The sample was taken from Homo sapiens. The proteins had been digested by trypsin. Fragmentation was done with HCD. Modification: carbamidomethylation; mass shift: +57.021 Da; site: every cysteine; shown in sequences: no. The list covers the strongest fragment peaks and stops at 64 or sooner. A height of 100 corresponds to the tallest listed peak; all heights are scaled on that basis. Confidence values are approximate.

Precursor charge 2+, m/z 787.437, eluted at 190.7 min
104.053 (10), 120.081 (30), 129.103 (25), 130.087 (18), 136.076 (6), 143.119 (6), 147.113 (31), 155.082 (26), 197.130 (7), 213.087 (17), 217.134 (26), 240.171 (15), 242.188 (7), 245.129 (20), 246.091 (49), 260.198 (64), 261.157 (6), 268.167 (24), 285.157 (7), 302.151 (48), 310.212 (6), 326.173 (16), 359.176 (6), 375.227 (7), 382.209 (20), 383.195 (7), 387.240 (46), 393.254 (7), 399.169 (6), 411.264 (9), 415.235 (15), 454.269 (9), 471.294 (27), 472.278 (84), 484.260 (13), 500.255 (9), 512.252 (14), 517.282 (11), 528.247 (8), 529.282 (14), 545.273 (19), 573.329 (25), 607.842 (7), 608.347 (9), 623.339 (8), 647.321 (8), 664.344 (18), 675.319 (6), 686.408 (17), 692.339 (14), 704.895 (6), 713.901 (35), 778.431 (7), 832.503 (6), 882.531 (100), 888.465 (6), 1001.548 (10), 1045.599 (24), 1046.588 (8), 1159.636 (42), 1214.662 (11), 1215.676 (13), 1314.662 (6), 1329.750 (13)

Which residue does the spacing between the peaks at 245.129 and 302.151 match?
Delta = 57.022; match: glycine (G) (residue mass 57.021).

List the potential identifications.
FPGINYPVLTPN[Deamidated]LK - very high, 99%

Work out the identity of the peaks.
120.081 immonium F; 129.103 y1-H2O; 130.087 y1-NH3; 136.076 immonium Y; 147.113 y1; 155.082 internal PG; 197.130 internal PV; 213.087 internal PN[Deamidated]; 217.134 a2; 242.188 y2-H2O; 245.129 b2; 260.198 y2; 268.167 internal PGI; 285.157 internal GIN; 302.151 b3; 310.212 internal PVL; 326.173 internal PN[Deamidated]L; 375.227 y3; 382.209 internal PGIN; 387.240 a4; 411.264 internal PVLT; 415.235 b4; 454.269 y4-H2O; 472.278 y4; 512.252 b5-NH3; 529.282 b5; 545.273 internal PGINY; 573.329 y5; 623.339 internal PVLTPN[Deamidated]; 664.344 a6; 675.319 b6-NH3; 686.408 y6; 692.339 b6; 704.895 y13-H2O^2; 713.901 y13^2; 778.431 precursor-H2O^2; 882.531 y8; 888.465 b8; 1001.548 b9; 1045.599 y9; 1159.636 y10; 1314.662 b12; 1329.750 y12

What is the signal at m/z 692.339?
The annotation at m/z 692.339 is b6, which stands for the first 6 residues (FPGINY), charge 1+.

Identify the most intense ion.
The identity of the m/z 882.531 peak is y8: the last 8 residues (PVLTPNLK), charge 1+.

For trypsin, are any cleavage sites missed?
It has none.

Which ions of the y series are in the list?
y1, y2, y3, y4, y5, y6, y8, y9, y10, y12 and y13.